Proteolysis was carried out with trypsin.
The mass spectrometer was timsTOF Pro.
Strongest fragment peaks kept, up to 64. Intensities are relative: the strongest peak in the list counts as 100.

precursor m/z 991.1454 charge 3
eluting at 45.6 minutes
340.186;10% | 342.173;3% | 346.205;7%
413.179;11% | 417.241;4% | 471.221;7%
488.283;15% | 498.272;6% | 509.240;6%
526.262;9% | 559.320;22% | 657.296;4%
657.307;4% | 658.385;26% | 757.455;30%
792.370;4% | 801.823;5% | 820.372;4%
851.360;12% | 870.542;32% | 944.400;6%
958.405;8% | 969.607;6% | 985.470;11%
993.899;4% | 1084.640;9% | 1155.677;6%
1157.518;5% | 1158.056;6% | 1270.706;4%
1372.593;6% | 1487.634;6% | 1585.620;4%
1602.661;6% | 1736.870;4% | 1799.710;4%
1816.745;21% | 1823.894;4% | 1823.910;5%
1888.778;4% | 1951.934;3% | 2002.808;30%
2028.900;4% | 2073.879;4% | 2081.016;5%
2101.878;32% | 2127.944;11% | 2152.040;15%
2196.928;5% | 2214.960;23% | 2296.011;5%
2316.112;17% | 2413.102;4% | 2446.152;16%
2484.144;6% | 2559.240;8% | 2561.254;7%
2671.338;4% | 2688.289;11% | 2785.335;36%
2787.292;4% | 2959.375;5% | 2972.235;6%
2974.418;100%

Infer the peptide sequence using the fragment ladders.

The precursor appears at m/z 991.1454 with charge 3+; its neutral mass is 2970.414 Da.

Starting from water plus a proton (19.018), the y series reads from the C-terminus:
y 346.205: +327.187 = an unresolved gap
y 417.241: +71.036 = A
y 488.283: +71.042 = A
y 559.320: +71.037 = A
y 658.385: +99.065 = V
y 757.455: +99.070 = V
y 870.542: +113.087 = L/I
y 969.607: +99.065 = V
y 1084.640: +115.033 = D
y 1155.677: +71.037 = A
y 1270.706: +115.029 = D
y 1736.870: +466.164 = an unresolved gap
y 1823.910: +87.040 = S
y 2081.016: +257.106 = tentatively A + W, or E + Q, order unknown
y 2152.040: +71.024 = A
y 2446.152: +294.112 = tentatively F + M(+15.99), or M + Y, order unknown
y 2559.240: +113.088 = L/I
y 2688.289: +129.049 = E
y 2785.335: +97.046 = P
Delta mass, final y ion to intact peptide (MH+): 186.09 = W

b ions read from the N-terminal end; the starting point is a proton (1.007):
b 413.179: +412.172 = an unresolved gap
b 526.262: +113.083 = L/I
b 657.307: +131.045 = M
b 820.372: +163.065 = Y
b 1372.593: +552.221 = an unresolved gap
b 1487.634: +115.041 = D
b 1602.661: +115.027 = D
b 1816.745: +214.084 = tentatively D + V, order unknown
b 2002.808: +186.063 = tentatively W, or A + D, or E + G, order unknown
b 2101.878: +99.070 = V
b 2214.960: +113.082 = L/I
b 2413.102: +198.142 = a mass that would fit V + V
b 2484.144: +71.042 = A

Joining the ladders at b 1372.593 and y 1736.870: 137.03 = H
Joining the ladders at b 1602.661 and y 1270.706: 99.06 = V

Together the steps give WPELMYA<257.106>SHDDVDADVLVVAAA<327.187>, with each open stretch written as its mass. Read L as L or I.

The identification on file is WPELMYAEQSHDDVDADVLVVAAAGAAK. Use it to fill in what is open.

EQ weighs 257.101, for the gap of 257.106.
GAAK weighs 327.191, for the gap of 327.187.
The peptide's calculated mass is 2970.407 Da.

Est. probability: 99%
Assignments: PEL internal = 340.19; y4 = 346.21; b3 = 413.18; y5 = 417.24; y6 = 488.28; a4 = 498.27; b4 = 526.26; y7 = 559.32; b5 = 657.31; y8 = 658.39; y9 = 757.46; a6 = 792.37; b13^2 = 801.82; b6 = 820.37; b14^2 = 851.36; y10 = 870.54; b16^2 = 944.40; y11 = 969.61; p-NH3^3 = 985.47; y12 = 1084.64; y13 = 1155.68; b20^2 = 1157.52; y23^2 = 1158.06; y14 = 1270.71; b11 = 1372.59; b12 = 1487.63; b13-NH3 = 1585.62; b13 = 1602.66; y18 = 1736.87; b15-NH3 = 1799.71; b15 = 1816.75; y19 = 1823.91; y20 = 1951.93; b17 = 2002.81; a18 = 2073.88; y21 = 2081.02; b18 = 2101.88; y22 = 2152.04; b19-H2O = 2196.93; b19 = 2214.96; b20-H2O = 2296.01; b21 = 2413.10; y24 = 2446.15; b22 = 2484.14; y25 = 2559.24; y26 = 2688.29; y27 = 2785.34